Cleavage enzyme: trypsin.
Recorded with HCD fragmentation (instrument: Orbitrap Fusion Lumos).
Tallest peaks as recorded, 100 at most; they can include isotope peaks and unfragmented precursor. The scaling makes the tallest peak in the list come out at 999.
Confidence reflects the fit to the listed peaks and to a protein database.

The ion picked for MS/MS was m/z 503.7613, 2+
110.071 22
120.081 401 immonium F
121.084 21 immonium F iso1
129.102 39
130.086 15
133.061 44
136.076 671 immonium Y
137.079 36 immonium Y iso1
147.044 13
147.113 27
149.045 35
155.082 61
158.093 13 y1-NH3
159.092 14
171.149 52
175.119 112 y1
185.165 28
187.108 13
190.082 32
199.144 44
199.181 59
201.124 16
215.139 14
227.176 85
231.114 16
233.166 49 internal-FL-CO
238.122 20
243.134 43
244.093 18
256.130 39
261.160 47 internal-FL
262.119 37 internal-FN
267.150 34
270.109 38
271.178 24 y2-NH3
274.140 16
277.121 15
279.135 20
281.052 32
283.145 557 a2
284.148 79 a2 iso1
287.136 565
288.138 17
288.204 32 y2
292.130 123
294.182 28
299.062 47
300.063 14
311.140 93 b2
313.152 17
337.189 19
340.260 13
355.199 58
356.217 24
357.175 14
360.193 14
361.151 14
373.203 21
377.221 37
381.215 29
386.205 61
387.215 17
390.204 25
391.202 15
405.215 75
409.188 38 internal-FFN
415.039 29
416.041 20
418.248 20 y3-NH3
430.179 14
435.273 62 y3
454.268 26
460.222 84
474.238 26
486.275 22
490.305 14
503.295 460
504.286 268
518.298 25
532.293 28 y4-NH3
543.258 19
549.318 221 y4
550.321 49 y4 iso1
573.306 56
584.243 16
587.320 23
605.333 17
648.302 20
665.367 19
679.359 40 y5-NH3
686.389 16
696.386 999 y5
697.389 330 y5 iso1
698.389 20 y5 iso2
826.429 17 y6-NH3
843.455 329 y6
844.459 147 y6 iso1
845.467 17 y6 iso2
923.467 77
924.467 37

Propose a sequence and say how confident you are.
YFFNFLR
Est. probability: 99%
Alternative assignments: none close

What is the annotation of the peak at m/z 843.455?
The ion y6 accounts for m/z 843.455: the last 6 residues (FFNFLR), charge 1+.